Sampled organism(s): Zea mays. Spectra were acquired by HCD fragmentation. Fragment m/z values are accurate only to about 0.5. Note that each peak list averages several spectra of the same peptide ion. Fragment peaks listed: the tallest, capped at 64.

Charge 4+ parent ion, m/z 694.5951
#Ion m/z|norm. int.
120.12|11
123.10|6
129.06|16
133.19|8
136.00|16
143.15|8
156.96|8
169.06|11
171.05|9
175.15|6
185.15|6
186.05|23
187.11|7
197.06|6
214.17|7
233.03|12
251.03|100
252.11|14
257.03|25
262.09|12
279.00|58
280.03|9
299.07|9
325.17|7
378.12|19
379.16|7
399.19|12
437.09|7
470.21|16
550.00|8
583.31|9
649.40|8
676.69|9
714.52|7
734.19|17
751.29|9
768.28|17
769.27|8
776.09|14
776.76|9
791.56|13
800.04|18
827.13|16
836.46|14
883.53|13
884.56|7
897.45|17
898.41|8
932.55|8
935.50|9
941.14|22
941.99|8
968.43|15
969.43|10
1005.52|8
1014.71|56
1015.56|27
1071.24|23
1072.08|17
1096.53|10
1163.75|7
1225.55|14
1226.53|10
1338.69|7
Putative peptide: DYVAGQ[+0.9840]IFDLADKLEQAEGQLAHSR
Confidence: near certain, 98%
Chemical formula: C121H187N33O42
Explained intensity: 65%
Bond coverage: 20 of 24
Stretches of unproven order: D1-Y2, A4-Q6, G19-Q20
What each peak is:
- 120.12: imm F
- 136.00: imm Y
- 175.15: y1
- 251.03: a2
- 262.09: y2
- 279.00: b2
- 378.12: b3
- 379.16: b3 13C
- 399.19: y3
- 470.21: y4
- 583.31: y5
- 676.69: y18³⁺
- 714.52: y19³⁺
- 734.19: y13²⁺
- 751.29: y7-NH3
- 768.28: y7
- 769.27: y7 13C
- 776.09: b14²⁺
- 791.56: y14²⁺
- 800.04: y22³⁺
- 827.13: y15²⁺
- 883.53: y16²⁺
- 897.45: y8
- 898.41: y8 13C
- 941.14: y17²⁺
- 968.43: y9
- 969.43: y9 13C
- 1005.52: y18-H2O²⁺
- 1014.71: y18²⁺
- 1071.24: y19²⁺
- 1096.53: y10
- 1225.55: y11
- 1226.53: y11 13C
- 1338.69: y12